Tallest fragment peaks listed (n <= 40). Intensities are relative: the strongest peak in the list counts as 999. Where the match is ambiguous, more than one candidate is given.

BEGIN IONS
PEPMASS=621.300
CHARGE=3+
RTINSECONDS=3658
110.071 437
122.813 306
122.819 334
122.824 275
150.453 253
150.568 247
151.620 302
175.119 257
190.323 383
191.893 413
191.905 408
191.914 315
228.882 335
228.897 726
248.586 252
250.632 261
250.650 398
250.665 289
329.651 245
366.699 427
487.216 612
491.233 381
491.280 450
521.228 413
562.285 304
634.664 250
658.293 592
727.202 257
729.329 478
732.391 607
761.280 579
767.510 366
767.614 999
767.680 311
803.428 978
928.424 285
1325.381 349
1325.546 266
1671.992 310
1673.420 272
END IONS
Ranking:
1. (+229.16)-GMGSLGAMAQAHGSSDR: firm, 99%
Modified residues: a TMT 6/10/11-plex tag on the N-terminus | Chemical formula: C71[13C]4H125N24[15N]O26S2 | Theoretical neutral mass: 1860.8774 Da | Share of listed intensity explained: 29% | Protein match: Inosine-5'-monophosphate dehydrogenase (guaB, A0AAC9M2A7) | Position in protein: 392-408 | Precursor neutral mass: 1860.878 Da | Order not fixed by the main ion series: G1-S4, L5-G6, A9-Q10, G13-D16
Peak assignments: 803.428 [b7] | 732.391 [b6] | 658.293 [y6] | 729.329 [y7] | 110.071 [imm H] | 521.228 [y5] | 562.285 [b4] | 928.424 [y9] | 175.119 [y1] | 329.651 [y6++]

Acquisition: The biological material was derived from Lacticaseibacillus rhamnosus. Sample details: strain: BS-Pro-8 (KCTC 15876BP); material: bacterial vesicles (extracellular vesicles and cell-derived vesicles, pooled); method: TMT 6-plex, nano-LC C18, Orbitrap Exploris 480; tmt channels: extracellular vesicles and cell-derived vesicles. The protease here was trypsin. The spectra were recorded with HCD fragmentation.